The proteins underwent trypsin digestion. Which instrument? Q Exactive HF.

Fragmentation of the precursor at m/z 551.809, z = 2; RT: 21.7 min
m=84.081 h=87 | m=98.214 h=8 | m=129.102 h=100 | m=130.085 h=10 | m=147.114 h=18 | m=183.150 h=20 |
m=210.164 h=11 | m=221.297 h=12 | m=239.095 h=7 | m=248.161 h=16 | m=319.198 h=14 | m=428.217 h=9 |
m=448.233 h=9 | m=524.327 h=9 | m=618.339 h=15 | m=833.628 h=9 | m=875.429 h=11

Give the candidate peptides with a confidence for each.
KVEQAVEATK, 99%

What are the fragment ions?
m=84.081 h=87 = Imm-K-NH3 | m=98.214 h=8 = ? | m=129.102 h=100 = y1-H2O | m=130.085 h=10 = y1-NH3 | m=147.114 h=18 = y1 | m=183.150 h=20 = ? |
m=210.164 h=11 = b2-H2O | m=221.297 h=12 = ? | m=239.095 h=7 = ? | m=248.161 h=16 = y2 | m=319.198 h=14 = y3 | m=428.217 h=9 = int VEQA |
m=448.233 h=9 = y4 | m=524.327 h=9 = ? | m=618.339 h=15 = y6 | m=833.628 h=9 = ? | m=875.429 h=11 = ?

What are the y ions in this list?
y1, y2, y3, y4 and y6.

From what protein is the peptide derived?
Helicase (SP_0564, A0A0H2UNZ4), residues 53 to 62.

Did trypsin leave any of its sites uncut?
1, after K1.